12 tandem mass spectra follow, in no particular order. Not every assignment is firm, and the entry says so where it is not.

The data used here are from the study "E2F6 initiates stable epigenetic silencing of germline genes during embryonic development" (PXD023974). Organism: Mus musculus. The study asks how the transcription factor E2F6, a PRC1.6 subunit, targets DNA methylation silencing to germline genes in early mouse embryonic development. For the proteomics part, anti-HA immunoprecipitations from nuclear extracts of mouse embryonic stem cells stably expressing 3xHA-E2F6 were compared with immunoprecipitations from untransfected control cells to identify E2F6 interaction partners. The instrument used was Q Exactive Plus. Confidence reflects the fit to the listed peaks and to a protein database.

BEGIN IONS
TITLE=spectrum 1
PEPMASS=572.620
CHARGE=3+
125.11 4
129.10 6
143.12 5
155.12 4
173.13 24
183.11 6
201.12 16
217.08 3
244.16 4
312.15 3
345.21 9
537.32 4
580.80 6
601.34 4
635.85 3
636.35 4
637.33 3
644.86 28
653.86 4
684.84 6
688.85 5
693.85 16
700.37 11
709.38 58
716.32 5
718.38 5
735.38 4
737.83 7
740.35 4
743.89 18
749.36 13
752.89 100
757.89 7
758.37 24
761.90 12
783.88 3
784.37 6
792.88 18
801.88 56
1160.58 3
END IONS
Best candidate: not identified

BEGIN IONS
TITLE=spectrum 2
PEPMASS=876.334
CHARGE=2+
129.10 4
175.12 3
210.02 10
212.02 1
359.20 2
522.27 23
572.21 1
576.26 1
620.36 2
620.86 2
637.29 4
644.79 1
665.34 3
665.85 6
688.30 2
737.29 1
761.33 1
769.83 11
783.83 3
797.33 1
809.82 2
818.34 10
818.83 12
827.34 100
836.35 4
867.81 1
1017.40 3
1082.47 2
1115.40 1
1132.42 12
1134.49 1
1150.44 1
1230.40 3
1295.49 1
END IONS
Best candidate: DYSHS[Phospho]SSRDDYPSR
Confidence in the match: favoured, 75%
Close rivals: DYSHSS[Phospho]SRDDYPSR (outside chance, 10%); DYSHSSS[Phospho]RDDYPSR (outside chance, 10%)
Too few site-determining ions to place the modification firmly.
Protein match: RNA binding motif protein, X-linked-like-1 (Rbmxl1, Q91VM5)
Marked peaks (first sequence):
  827.34 prec-H3PO4++
  522.27 y4
  1132.42 b10-H3PO4
  769.83 y13-H3PO4++
  637.29 y5
  175.12 y1
  1017.40 b9-H3PO4
  1230.40 b10
  688.30 y12-H3PO4++
  359.20 y3
  867.81 prec-NH3++
  737.29 y12++
  1295.49 b11-H3PO4
  572.21 b5-H3PO4
  644.79 y11-H3PO4++
  576.26 y10-H3PO4++

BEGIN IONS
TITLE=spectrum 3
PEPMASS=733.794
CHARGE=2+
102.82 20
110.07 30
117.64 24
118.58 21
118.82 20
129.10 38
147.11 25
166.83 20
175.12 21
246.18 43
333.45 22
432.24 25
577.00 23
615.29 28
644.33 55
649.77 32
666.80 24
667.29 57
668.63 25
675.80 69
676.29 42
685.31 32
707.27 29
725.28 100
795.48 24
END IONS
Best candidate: unidentified

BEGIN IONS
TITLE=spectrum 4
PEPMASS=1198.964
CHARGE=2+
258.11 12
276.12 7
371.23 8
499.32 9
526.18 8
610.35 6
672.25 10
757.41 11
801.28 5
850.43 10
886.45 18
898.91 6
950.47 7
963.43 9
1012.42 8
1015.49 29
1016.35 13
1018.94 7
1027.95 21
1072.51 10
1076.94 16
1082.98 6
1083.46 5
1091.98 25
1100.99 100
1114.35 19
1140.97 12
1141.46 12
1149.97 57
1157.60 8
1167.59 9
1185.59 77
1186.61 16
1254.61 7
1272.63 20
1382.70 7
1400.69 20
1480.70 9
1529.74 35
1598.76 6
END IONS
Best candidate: KLEKEEEEGISQES[Phospho]S[Phospho]EEEQ
Confidence in the match: secure, 99%
Elemental formula: C90H147N23O49P2
Explained intensity: 59%
Bonds covered: 11 of 18
Protein match: High mobility group protein HMG-I/HMG-Y (Hmga1, P17095)
Residues the ladder does not order: K1-E3, S14-E17, E18-Q19
Marked peaks:
  1185.59 b10
  1149.97 prec-H3PO4++
  1529.74 b13
  1015.49 b8
  1400.69 b12
  1272.63 b11
  1114.35 y9-H3PO4
  886.45 b7
  1076.94 b18-H3PO4++
  1186.61 b10 M+1
  258.11 y2-H2O
  757.41 b6
  1072.51 b9
  1167.59 b10-H2O
  499.32 b4
  1012.42 b17-H3PO4++
  1157.60 a10
  371.23 b3
  276.12 y2
  1254.61 b11-H2O
  610.35 b5-H2O

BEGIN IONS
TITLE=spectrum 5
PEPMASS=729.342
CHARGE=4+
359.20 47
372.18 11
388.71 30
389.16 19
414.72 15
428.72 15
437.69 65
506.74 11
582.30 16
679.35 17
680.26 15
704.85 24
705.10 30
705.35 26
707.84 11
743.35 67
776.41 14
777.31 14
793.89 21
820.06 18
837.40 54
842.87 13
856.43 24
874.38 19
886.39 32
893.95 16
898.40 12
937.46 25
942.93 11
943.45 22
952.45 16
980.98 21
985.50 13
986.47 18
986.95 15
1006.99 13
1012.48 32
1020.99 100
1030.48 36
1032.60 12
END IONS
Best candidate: no confident match

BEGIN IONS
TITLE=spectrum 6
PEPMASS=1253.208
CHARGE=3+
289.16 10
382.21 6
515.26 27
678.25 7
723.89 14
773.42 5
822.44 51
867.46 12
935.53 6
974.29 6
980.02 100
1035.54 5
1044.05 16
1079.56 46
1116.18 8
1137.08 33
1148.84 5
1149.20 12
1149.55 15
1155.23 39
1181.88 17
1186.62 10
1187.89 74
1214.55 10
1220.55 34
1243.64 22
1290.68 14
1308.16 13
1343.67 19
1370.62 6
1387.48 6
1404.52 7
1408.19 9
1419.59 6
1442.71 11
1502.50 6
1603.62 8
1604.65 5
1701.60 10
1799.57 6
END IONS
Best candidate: KS[Phospho]PSS[Phospho]ES[Phospho]EAENVDAQPQSTVRPEEIPPIPENR
Confidence in the match: uncertain, 45%
Close rivals: KS[Phospho]PS[Phospho]SES[Phospho]EAENVDAQPQSTVRPEEIPPIPENR (outside chance, 30%); KSPS[Phospho]S[Phospho]ES[Phospho]EAENVDAQPQSTVRPEEIPPIPENR (outside chance, 15%)
Too few site-determining ions to place the modification firmly.
Protein match: Peptidyl-prolyl cis-trans isomerase G (Ppig, A2AR02)
Marked peaks (first sequence):
  980.02 y17++
  822.44 y7
  1079.56 y19++
  1220.55 prec-H3PO4+++
  1137.08 y20++
  515.26 y4
  1243.64 y22++
  1343.67 y24++
  1044.05 y18++
  723.89 y12++
  1308.16 y23++
  867.46 y15++
  1442.71 y26-H3PO4++
  1701.60 b15-H3PO4
  289.16 y2
  1408.19 y25++
  678.25 b6-H3PO4
  1502.50 b13-H3PO4
  974.29 b8-H3PO4
  935.53 y8
  1419.59 b25-H3PO4++
  1799.57 b15
  1387.48 b12-H3PO4
  382.21 b4-H3PO4
  1035.54 y18-NH3++
  773.42 y13++

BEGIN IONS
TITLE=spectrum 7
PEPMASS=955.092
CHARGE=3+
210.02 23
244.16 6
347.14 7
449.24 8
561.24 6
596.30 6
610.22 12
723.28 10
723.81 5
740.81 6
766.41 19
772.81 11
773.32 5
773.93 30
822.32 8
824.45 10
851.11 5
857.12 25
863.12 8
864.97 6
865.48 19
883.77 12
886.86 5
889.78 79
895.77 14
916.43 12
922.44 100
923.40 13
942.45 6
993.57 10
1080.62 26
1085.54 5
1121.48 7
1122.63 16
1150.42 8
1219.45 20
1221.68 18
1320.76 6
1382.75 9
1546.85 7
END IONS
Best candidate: S[Phospho]SRRSSS[Phospho]ELS[Phospho]PEVVEKVGLFSSQK
Confidence in the match: outside chance, 25%
Close rivals: SS[Phospho]RRSSS[Phospho]ELS[Phospho]PEVVEKVGLFSSQK (outside chance, 15%); SSRRS[Phospho]SS[Phospho]ELS[Phospho]PEVVEKVGLFSSQK (outside chance, 15%); SSRRSS[Phospho]S[Phospho]ELS[Phospho]PEVVEKVGLFSSQK (outside chance, 15%); anything else (outside chance, 30%)
Too few site-determining ions to place the modification firmly.
Marked peaks (first sequence):
  922.44 prec-H3PO4+++
  773.93 y14++
  1219.45 b10-H3PO4
  865.48 y8
  766.41 y7
  1221.68 y11
  1122.63 y10
  610.22 b10-H3PO4++
  772.81 b13-H3PO4++
  993.57 y9
  449.24 y4
  1150.42 b9
  1546.85 y14
  1320.76 y12
  864.97 y16-H3PO4++
  596.30 y5
  773.32 b13-H3PO4++ M+1
  886.86 b15-H3PO4++

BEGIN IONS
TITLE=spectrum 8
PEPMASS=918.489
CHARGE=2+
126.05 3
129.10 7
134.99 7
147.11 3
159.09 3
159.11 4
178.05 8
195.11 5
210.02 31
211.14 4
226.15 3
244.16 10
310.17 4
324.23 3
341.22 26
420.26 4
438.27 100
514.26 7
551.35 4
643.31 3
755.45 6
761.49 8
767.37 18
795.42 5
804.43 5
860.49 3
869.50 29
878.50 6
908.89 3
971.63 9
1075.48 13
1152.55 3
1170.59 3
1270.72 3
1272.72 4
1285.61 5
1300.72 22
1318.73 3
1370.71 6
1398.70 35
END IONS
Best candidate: LDERPSS[Phospho]PIPLLPPPK
Confidence in the match: probable, 85%
Close rivals: LDERPS[Phospho]SPIPLLPPPK (outside chance, 15%)
Too few site-determining ions to place the modification firmly.
Elemental formula: C81H135N20O26P
Explained intensity: 80%
Bonds covered: 9 of 15
Protein match: Histone-lysine N-methyltransferase SETD1A (Setd1a, E9PYH6)
Residues the ladder does not order: L1-D2, E3-R4, P5-S7, P8-I9, P10-L11
Marked peaks (first sequence):
  438.27 y4
  1398.70 b12
  869.50 prec-H3PO4++
  341.22 y3
  1300.72 b12-H3PO4
  767.37 b7-H3PO4
  1075.48 b9
  244.16 y2
  971.63 y9
  761.49 y7
  129.10 y1-H2O
  514.26 b4
  755.45 y14-H3PO4++
  1370.71 a12
  195.11 internal-PP
  795.42 y14-H2O++
  804.43 y14++
  1285.61 b11
  420.26 y4-H2O
  551.35 y5
  211.14 internal-PI
  147.11 y1
  226.15 y2-H2O
  643.31 b11++
  324.23 internal-IPL

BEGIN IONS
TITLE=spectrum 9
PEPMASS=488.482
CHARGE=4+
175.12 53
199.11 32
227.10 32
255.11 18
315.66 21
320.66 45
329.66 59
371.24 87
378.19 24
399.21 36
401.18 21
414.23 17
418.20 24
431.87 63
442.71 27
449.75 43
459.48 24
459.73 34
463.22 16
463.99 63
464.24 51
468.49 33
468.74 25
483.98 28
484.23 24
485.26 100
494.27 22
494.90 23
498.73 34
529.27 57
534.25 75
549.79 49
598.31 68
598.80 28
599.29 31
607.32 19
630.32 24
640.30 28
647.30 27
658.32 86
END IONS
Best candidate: DREKEPEAASSRGS[Phospho]PVR
Confidence in the match: favoured, 75%
Close rivals: DREKEPEAASS[Phospho]RGSPVR (outside chance, 10%); DREKEPEAAS[Phospho]SRGSPVR (outside chance, 10%)
Too few site-determining ions to place the modification firmly.
Protein match: Ubiquitin carboxyl-terminal hydrolase 39 (Usp39, Q3TIX9)
Marked peaks (first sequence):
  485.26 y10-H3PO4++
  371.24 y3
  658.32 b5
  534.25 y10++
  598.31 y12-H3PO4++
  463.99 prec-H3PO4++++
  431.87 y12+++
  329.66 b5++
  529.27 b4
  175.12 y1
  464.24 prec-H3PO4++++ M+1
  549.79 y11-H3PO4++
  320.66 b5-H2O++
  449.75 y9-H3PO4++
  498.73 y9++
  199.11 internal-EP-CO
  227.10 internal-EP
  640.30 b5-H2O
  483.98 prec-H2O++++
  598.80 y12-H3PO4++ M+1
  442.71 b7++
  647.30 y12++
  630.32 a5
  378.19 b6++
  484.23 prec-NH3++++
  401.18 b3
  255.11 b2-NH3
  414.23 y8-H3PO4++
  463.22 y8++

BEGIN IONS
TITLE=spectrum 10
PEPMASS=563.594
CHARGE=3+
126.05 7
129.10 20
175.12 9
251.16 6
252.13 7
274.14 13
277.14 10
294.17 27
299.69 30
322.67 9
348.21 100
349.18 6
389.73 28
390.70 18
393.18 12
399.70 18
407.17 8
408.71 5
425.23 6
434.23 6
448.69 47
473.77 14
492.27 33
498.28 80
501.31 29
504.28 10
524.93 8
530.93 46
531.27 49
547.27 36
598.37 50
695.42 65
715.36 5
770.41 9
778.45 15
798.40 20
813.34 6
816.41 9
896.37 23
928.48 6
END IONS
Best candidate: HRPSS[Phospho]PAT[Phospho]PPPKTR
Confidence in the match: favoured, 80%
Close rivals: HRPS[Phospho]SPAT[Phospho]PPPKTR (outside chance, 15%)
Too few site-determining ions to place the modification firmly.
Protein match: Serine/arginine repetitive matrix protein 1 (Srrm1, Q52KI8)
Marked peaks (first sequence):
  348.21 y6++
  695.42 y6
  598.37 y5
  531.27 prec-H3PO4+++ M+1
  448.69 b8-H3PO4++
  530.93 prec-H3PO4+++
  547.27 b5-H3PO4
  299.69 y5++
  501.31 y4
  389.73 y7-H3PO4++
  294.17 b2
  896.37 b8-H3PO4
  778.45 y7-H3PO4
  473.77 y9-H3PO4++
  274.14 b5-H3PO4++
  277.14 b2-NH3
  322.67 b6-H3PO4++
  175.12 y1
  407.17 b7++
  813.34 b7
  251.16 y4++
  715.36 b7-H3PO4

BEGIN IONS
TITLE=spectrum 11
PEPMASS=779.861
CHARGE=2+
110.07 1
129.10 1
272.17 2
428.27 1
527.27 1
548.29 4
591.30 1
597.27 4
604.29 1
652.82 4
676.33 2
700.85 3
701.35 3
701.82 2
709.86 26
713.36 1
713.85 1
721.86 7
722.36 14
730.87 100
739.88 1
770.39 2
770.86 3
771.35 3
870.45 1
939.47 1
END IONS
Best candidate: no reliable match

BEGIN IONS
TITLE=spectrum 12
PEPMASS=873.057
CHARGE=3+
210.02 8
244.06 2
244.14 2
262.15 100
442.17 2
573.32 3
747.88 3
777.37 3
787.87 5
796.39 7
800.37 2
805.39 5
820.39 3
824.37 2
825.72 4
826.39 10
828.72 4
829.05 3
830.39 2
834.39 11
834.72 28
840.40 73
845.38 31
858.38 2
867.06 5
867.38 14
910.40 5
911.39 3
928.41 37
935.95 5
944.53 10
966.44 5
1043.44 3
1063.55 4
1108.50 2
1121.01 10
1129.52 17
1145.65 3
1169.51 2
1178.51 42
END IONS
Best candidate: no reliable match